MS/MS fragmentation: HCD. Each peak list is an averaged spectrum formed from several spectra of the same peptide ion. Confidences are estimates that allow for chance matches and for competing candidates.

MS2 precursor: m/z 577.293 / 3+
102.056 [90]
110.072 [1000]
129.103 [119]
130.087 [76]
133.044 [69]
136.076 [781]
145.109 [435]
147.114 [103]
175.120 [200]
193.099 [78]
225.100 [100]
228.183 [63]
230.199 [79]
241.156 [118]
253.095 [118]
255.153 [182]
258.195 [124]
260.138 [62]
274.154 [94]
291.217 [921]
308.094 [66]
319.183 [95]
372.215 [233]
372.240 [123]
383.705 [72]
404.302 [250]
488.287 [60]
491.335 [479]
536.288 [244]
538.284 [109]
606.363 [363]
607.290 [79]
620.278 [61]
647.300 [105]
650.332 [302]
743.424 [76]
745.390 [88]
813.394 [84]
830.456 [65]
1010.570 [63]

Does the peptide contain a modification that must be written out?
Yes, it is modified: an iTRAQ 4-plex tag on the N-terminus and an iTRAQ 4-plex tag on K12.

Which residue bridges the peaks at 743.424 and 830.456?
The distance between the peaks is 87.032, which fits the residue mass of serine (S), 87.032.

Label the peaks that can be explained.
- y1 +K(+144.10), 291.22
- y2 +L, 404.30
- y3 +S, 491.34
- y4 +D, 606.36
- y5 +H, 743.42
- y5²⁺, 372.22
- y6 +S, 830.46
- b1 +(+144.10)-L, 258.20
- b3 +YD, 536.29
- b4 +N, 650.33
- b5 +Y, 813.39
- b9²⁺, 620.28
- a1, 230.20
- int(SH), 225.10
- int(HD), 253.10
- immonium H, 110.07
- immonium Y, 136.08
- tag ion, 145.11

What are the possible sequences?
{"(+144.10)-LYDNYSSHDSLK(+144.10)": "99%"}

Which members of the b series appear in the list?
b1, b3, b4, b5 and b9.

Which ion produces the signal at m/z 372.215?
Peak m/z 372.215 -> y5²⁺: the last 5 residues (HDSLK), charge 2+.